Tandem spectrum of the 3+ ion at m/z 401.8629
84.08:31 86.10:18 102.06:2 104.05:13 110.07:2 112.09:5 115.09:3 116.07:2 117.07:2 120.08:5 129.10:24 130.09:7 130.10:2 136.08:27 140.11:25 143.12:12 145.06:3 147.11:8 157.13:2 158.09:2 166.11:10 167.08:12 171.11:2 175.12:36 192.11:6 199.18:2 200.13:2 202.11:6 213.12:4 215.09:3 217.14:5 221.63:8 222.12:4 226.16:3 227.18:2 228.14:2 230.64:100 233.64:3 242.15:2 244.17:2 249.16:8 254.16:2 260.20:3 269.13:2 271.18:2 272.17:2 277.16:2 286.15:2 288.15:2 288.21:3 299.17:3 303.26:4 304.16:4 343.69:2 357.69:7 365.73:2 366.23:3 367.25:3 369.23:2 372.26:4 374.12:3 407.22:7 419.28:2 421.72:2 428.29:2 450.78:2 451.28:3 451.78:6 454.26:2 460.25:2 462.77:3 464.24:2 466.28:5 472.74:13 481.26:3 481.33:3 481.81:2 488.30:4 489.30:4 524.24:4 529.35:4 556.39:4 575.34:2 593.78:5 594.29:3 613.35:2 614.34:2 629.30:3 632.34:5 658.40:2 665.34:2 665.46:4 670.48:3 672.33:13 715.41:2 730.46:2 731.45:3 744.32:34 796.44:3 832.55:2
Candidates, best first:
  [Gln->pyro-Glu]-QMMVRDERR (strong, 95%)
Modified residues: cyclisation to pyroglutamate on the N-terminus | Formula: C47H82N18O15S2 | Calculated monoisotopic mass: 1202.5648 Da | Error: +1.7 ppm | Explained intensity: 40% | Protein: Calumenin (CALU, O43852) | Protein positions: 151-159 | Order not fixed by the main ion series: Q1-M2, V4-R5
Peak labels: {"y1": 175.12, "y2++": 166.11, "y3++": 230.64, "y4++": 288.15, "y7++": 481.26, "b3": 374.12, "b5": 629.30, "b6": 744.32, "y1-NH3": 158.09, "y3-H2O++": 221.63, "y3-NH3++": 222.12, "y5-NH3++": 357.69, "y6-NH3++": 407.22, "y7-NH3++": 472.74, "a2": 215.09, "immonium E": 102.06, "immonium M": 104.05, "immonium R-NH3": 112.09}

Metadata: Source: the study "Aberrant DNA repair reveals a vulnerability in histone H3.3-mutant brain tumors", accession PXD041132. Source organism: Homo sapiens. The sample: strain: U2OS; material: cells (histone gel bands from total extract). The proteins had been digested by trypsin. Which instrument and fragmentation? Q Exactive HF and HCD.